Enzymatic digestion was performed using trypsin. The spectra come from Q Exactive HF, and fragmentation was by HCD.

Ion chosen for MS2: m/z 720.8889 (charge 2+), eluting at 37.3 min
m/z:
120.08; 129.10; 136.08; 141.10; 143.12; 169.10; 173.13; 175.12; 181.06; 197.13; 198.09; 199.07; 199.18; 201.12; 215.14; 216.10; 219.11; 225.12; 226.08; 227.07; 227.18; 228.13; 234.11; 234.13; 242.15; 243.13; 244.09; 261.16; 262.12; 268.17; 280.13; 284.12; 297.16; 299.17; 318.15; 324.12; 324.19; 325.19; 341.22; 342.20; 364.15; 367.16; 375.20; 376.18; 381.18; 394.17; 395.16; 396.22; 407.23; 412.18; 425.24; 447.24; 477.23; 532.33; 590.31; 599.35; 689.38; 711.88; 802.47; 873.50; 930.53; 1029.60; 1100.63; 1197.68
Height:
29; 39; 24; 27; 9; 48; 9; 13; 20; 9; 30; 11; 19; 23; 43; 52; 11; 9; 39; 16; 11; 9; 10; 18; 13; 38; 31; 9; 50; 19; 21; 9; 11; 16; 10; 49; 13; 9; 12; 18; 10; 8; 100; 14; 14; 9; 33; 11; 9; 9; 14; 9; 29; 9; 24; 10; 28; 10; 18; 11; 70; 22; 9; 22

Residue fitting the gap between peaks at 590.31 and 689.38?
Gap 99.07: valine (V), residue mass 99.07.

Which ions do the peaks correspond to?
376.18 (y4), 477.23 (y5), 590.31 (y6), 689.38 (y7), 802.47 (y8), 873.50 (y9), 930.53 (y10), 1029.60 (y11), 1100.63 (y12), 1197.68 (y13), 599.35 (y13++), 244.09 (b2), 412.18 (b4), 129.10 (y1-H2O), 226.08 (b2-H2O), 227.07 (b2-NH3), 324.12 (b3-NH3), 394.17 (b4-H2O), 395.16 (b4-NH3), 216.10 (a2), 711.88 (precursor-H2O++), 228.13 (int. AVG), 242.15 (int. GAI), 268.17 (int. PAV), 284.12 (int. DPA), 299.17 (int. AVGA), 325.19 (int. PAVG), 341.22 (int. VGAI), 396.22 (int. PAVGA)

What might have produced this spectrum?
QDPAVGAIVLTGGDK (0.99)